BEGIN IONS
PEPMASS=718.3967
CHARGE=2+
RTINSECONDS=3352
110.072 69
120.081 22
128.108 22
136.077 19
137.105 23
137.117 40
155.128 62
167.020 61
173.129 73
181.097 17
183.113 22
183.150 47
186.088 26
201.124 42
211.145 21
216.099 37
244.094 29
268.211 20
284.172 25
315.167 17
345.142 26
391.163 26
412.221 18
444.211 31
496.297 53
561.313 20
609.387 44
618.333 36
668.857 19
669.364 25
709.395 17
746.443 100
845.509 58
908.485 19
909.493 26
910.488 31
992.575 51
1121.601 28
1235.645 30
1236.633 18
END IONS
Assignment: VTNEFVHINNLK[Label:13C(6)15N(2)]
Reliability: 99%
Modifications: a heavy SILAC label on K12 | Calculated mass: 1434.7711 Da | Precursor mass error: +5.4 ppm | Explained intensity: 71% | Backbone bonds with an ion: 10 of 11 | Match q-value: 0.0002 | Protein match: Serine/threonine-protein phosphatase 6 catalytic subunit (PPP6C, O00743) | Order taken from the database: none
Fragment annotation: immonium H (110.072), immonium F (120.081), y1-H2O (137.117), y1 (155.128), a2 (173.129), b2-H2O (183.113), b2 (201.124), internal TN (216.099), internal NE (244.094), y2 (268.211), b3 (315.167), internal TNE (345.142), internal NEF (391.163), b4 (444.211), y4 (496.297), y9++ (561.313), y5 (609.387), y10++ (618.333), y11++ (668.857), y11++ M+1 (669.364), precursor-H2O++ (709.395), y6 (746.443), y7 (845.509), y8 (992.575), y10 (1235.645)

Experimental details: The material is from Homo sapiens. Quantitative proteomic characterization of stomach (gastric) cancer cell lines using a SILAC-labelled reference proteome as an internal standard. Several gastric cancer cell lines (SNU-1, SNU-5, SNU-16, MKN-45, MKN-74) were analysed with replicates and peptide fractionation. Experimental condition: strain: SNU-16; material: cells; health: stomach cancer; fraction: fraction 6. The enzyme used for digestion was trypsin. Setup: Q Exactive, HCD.